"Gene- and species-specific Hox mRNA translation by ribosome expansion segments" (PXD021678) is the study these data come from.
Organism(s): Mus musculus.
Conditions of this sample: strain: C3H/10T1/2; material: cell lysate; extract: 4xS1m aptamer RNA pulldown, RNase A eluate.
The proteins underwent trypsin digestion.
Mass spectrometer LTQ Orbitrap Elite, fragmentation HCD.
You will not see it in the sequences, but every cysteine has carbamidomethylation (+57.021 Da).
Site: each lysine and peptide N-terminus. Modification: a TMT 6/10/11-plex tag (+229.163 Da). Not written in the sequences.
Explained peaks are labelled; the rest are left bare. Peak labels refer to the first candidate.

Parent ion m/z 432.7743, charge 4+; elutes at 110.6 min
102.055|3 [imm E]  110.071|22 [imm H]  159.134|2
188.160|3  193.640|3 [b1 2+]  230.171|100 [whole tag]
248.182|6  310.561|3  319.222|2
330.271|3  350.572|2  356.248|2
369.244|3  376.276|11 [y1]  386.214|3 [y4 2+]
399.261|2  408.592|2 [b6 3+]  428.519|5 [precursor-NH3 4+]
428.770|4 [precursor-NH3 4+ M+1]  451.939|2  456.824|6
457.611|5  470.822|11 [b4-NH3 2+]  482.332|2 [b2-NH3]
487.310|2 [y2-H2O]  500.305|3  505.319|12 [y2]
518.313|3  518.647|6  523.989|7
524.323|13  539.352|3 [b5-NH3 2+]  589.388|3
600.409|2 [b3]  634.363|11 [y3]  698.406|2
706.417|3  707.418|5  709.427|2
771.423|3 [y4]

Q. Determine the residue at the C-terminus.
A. K = lysine.

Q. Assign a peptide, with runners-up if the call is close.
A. RLTKHEEK
ID confidence: high, 99%

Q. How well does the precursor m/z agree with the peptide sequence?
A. Error in ppm: +1.1 (calculated m/z 432.7738).

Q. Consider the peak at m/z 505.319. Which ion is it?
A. The ion y2 gives the peak at m/z 505.319; it corresponds to the last 2 residues (EK), charge 1+.